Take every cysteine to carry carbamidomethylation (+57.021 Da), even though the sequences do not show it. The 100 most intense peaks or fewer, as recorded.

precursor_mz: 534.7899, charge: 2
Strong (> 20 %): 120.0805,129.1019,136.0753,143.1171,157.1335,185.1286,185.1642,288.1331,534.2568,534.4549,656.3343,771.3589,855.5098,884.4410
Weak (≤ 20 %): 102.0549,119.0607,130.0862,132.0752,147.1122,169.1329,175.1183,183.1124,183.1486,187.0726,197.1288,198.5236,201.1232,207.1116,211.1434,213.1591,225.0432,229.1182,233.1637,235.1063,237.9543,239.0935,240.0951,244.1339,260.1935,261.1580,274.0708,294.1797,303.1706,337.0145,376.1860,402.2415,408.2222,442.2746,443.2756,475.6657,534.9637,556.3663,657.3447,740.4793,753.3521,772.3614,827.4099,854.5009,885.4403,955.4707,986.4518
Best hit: LAIDTFNFK, probability 99%
Molecular formula: C51H77N11O14
Backbone bonds with an ion: 7 of 8
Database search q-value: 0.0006
Protein match: Probable adenosine deaminase (ada, Q54KF3)
Protein positions: 303-311
Observed mass: 1067.565 Da
Order taken from the database: T5-F6
Ions assigned:
120.0805 imm F
129.1019 y1-H2O
130.0862 y1-NH3
147.1122 y1
157.1335 a2
185.1286 b2
201.1232 internal ID-CO
229.1182 internal ID
294.1797 y2
408.2222 y3
656.3343 y5
753.3521 y6-H2O
771.3589 y6
772.3614 y6 iso1
884.4410 y7
885.4403 y7 iso1
955.4707 y8

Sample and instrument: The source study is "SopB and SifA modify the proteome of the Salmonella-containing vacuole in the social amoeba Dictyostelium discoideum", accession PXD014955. The study's record names Dictyostelium discoideum and Salmonella enterica subsp. enterica serovar Typhimurium str. 14028S. Experimental condition: fraction: gel slice 4. Peptides were generated by digestion with trypsin. Fragmentation by HCD; spectra measured on Q Exactive.